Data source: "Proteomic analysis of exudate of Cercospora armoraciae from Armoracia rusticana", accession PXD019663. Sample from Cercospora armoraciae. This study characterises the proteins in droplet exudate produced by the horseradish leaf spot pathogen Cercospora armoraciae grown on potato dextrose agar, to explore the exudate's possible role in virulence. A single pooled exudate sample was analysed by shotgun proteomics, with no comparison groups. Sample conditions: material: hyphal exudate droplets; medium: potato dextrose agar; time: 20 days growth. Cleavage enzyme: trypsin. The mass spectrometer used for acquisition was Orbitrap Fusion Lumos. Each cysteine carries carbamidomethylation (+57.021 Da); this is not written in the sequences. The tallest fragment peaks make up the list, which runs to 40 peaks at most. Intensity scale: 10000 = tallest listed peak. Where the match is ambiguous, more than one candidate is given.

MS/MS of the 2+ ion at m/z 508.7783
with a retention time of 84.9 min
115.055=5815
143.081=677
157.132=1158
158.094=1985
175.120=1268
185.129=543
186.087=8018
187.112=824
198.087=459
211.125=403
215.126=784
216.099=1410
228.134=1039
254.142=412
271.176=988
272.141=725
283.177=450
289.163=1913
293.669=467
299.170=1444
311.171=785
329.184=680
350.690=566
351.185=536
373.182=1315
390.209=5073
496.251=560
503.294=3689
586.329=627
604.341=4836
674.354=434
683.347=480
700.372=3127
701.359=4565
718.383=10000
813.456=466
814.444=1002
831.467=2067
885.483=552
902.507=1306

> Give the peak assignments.
  157.132 int AL-CO
  158.094 a2
  175.120 y1
  185.129 int AL
  186.087 b2
  198.087 int NT-H2O
  216.099 int NT
  228.134 int LN
  271.176 a3
  289.163 y3
  293.669 y6-H2O²⁺
  299.170 b3
  311.171 int LNT-H2O
  329.184 int LNT
  350.690 y7-H2O²⁺
  351.185 y7-NH3²⁺
  373.182 y4-NH3
  390.209 y4
  496.251 b5-H2O
  503.294 y5
  586.329 y6-H2O
  604.341 y6
  700.372 y7-H2O
  701.359 y7-NH3
  718.383 y7
  813.456 y8-H2O
  814.444 y8-NH3
  831.467 y8
  885.483 y9-NH3
  902.507 y9

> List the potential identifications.
[Carbamyl]-AALNTLTGGR
How sure: 0.90
Other possibilities: nothing close